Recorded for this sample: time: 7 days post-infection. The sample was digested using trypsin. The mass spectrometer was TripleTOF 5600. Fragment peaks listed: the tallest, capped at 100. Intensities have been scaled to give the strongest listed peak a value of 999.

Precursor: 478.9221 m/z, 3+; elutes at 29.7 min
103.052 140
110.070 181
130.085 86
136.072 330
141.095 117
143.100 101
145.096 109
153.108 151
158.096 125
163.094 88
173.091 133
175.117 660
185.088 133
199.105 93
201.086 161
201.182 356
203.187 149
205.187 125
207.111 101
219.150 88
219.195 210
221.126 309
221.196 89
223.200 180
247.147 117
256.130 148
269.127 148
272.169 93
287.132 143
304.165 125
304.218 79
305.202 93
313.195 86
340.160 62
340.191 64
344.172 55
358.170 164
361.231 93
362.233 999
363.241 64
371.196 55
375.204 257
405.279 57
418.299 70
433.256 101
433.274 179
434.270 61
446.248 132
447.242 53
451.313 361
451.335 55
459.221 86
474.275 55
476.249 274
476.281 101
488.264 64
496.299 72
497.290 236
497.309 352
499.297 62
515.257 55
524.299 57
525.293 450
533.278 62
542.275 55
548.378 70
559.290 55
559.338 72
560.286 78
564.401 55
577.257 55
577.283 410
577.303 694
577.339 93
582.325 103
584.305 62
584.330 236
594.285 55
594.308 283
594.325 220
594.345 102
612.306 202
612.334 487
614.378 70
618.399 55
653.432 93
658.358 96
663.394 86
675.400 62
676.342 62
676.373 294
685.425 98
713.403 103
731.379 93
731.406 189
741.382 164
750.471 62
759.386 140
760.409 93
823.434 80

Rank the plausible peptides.
* (itraq8)-GYSFVTTAER 99%

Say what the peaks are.
y1-17 at 158.096, y1 at 175.117, y2-17 at 287.132, y2 at 304.165, y3-17 at 358.170, b1 at 362.233, y3 at 375.204, y4-17 at 459.221, y4 at 476.249, a2 at 497.309, b2 at 525.293, y5-18 at 559.290, y5 at 577.303, a3 at 584.330, b3-18 at 594.325, b3 at 612.334, y6-18 at 658.358, y6 at 676.373, a4 at 731.406, b4-18 at 741.382, b4 at 759.386, y7 at 823.434

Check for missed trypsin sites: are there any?
Zero.

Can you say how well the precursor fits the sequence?
The calculated m/z equals 478.9225; accordingly, the error equals -0.9 ppm.

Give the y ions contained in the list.
y1, y2, y3, y4, y5, y6 and y7.

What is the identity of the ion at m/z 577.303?
Assignment for m/z 577.303: y5, i.e. the last 5 residues (TTAER), charge 1+.